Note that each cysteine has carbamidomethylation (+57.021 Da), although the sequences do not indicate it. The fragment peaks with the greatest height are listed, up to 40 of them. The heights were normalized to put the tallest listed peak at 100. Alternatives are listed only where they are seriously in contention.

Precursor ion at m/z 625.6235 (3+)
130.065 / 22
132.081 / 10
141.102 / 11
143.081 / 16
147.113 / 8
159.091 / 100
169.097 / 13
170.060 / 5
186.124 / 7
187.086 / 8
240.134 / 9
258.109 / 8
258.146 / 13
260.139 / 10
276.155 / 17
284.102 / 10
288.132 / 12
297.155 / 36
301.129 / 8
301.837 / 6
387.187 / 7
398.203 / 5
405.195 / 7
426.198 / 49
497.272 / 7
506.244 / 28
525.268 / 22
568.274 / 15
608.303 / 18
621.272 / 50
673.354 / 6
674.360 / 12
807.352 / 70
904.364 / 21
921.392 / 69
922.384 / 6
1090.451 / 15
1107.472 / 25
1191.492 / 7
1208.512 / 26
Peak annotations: 147.113 -> y1 +K, 276.155 -> y2 +E, 405.195 -> y3 +E, 506.244 -> y4 +T, 621.272 -> y5 +D, 807.352 -> y6 +W, 921.392 -> y7 +N, 1107.472 -> y8 +W, 1208.512 -> y9 +T, 143.081 -> b2 +AA, 240.134 -> b3 +P, 568.274 -> b6 +AQE, 258.146 -> y2-H2O, 387.187 -> y3-H2O, 904.364 -> y7-NH3, 1090.451 -> y8-NH3, 1191.492 -> y9-NH3, 141.102 -> internal AP-CO, 169.097 -> internal AP, 258.109 -> internal QE, 260.139 -> internal TW-CO, 288.132 -> internal TW, 297.155 -> internal PAQ, 301.129 -> internal WN, 426.198 -> internal PAQE, 525.268 -> internal PAQEV, 159.091 -> imm. W
Best candidate: AAPAQEVTWNWDTEEK
Chance of being right: 99%
Calculated monoisotopic mass: 1873.8483 Da
Precursor error: +0.2 ppm
Intensity explained: 84%
Backbone bonds with an ion: 12 of 15
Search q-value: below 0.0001
Protein: enoyl-[acyl-carrier-protein] reductase (SMACR_01336, A0A8S8ZWC3)
Residues: 396-411
Species: Sordaria macrospora
Neutral mass: 1873.849 Da

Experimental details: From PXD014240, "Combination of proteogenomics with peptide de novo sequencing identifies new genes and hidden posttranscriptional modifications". Origin (species): Sordaria macrospora. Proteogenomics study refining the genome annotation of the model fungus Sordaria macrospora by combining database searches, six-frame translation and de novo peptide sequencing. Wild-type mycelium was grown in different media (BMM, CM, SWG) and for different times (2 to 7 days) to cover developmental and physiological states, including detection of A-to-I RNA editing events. Sample conditions: strain: R19027 (wild type); genotype: wild type; genome: PRJNA391581; material: mycelium; time: 7 days; medium: BMM liquid medium; method: trypsin digestion, pH 8. Proteins were proteolysed with trypsin.